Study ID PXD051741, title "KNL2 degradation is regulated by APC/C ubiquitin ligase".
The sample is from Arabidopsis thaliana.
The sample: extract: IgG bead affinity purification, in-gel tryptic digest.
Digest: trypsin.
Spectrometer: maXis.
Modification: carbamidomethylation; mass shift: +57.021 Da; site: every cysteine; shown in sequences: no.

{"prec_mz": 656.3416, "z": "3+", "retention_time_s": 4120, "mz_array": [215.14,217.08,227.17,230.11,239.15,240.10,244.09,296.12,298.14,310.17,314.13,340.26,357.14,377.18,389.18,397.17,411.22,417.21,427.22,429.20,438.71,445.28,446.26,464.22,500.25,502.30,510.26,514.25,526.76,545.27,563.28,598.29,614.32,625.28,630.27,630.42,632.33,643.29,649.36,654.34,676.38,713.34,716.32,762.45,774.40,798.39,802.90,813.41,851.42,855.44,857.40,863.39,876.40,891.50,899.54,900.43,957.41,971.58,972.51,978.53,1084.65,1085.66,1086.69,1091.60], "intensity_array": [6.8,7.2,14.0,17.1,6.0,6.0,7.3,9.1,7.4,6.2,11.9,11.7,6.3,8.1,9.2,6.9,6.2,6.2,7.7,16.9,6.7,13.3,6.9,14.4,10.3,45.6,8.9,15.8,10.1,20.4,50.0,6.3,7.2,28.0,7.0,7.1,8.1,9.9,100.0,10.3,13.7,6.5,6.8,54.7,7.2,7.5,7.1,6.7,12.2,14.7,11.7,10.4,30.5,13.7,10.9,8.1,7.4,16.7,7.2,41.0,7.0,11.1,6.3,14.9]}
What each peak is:
230.11	b2
427.22	PSEL internal
445.28	y4
446.26	y8++
464.22	b4
502.30	y5
514.25	PSELS internal
545.27	b5-H2O
563.28	b5
632.33	y6-NH3
643.29	PSELSE internal
649.36	y6
654.34	y12++
762.45	y7
876.40	b8
891.50	y8
978.53	y9
1091.60	y10
Candidate: TQSFVPSELSEIFGGQLK
ID confidence: 99%
Competing matches: nothing close
Modifications: none
Theoretical neutral mass: 1966.0048 Da
Bonds covered: 11 of 17
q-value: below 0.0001
Order not shown by the fragments: T1-Q2, S3-F4, S7-E8, G15-K18